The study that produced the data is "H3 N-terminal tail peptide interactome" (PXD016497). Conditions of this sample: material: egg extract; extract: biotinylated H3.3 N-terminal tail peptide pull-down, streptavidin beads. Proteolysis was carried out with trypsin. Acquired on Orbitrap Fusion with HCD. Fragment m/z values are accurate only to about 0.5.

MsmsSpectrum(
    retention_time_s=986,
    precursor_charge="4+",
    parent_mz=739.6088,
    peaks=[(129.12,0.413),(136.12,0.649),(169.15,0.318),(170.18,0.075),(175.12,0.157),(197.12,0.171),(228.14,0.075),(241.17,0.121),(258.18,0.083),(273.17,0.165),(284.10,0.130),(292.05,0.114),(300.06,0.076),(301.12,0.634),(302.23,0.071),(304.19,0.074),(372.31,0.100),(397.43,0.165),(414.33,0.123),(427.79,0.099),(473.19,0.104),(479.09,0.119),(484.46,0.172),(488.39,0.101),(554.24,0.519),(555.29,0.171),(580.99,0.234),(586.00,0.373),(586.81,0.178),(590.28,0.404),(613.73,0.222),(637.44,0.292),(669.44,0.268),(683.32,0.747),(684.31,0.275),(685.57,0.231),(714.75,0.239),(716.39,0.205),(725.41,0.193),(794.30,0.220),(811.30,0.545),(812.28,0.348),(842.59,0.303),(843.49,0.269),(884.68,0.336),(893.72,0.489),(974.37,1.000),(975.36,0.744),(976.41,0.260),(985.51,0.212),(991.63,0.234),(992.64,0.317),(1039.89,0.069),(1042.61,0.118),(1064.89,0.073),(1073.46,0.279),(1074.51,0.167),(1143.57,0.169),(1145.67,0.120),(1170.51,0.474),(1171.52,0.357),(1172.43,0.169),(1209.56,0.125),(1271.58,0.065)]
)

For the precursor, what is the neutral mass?
2954.406 Da, found by subtracting 1.00728 from the m/z and multiplying the difference by 4.

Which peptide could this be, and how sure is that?
YHGDKVATIGTKPDSNTPVYQESYER
Estimated confidence: almost certain, 99%
Other contenders: none in contention

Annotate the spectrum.
175.12	y1
304.19	y2
554.24	y4
683.32	y5
811.30	y6
974.37	y7
1073.46	y8
1170.51	y9
586.00	y9^2+
301.12	b2
473.19	b4
985.51	b9
1143.57	b11
893.72	b17^2+
991.63	b19^2+
228.14	b4-H2O^2+
273.17	a2
794.30	y13^2+ or y6-NH3
842.59	y14^2+ or b16^2+
884.68	b17-H2O^2+ or b24^3+
1042.61	y18^2+ or b10
136.12	immonium Y
555.29	y4 iso1
684.31	y5 iso1
812.28	y6 iso1
975.36	y7 iso1
1074.51	y8 iso1
1171.52	y9 iso1

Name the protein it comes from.
Methylcrotonoyl-CoA carboxylase beta chain, mitochondrial (mccc2.S, A2VD97), residues 22 to 47; number of other genes with the same peptide: 1.

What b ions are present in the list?
b2, b4, b9, b11, b17 and b19.

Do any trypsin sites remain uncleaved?
The count is 1, after K5.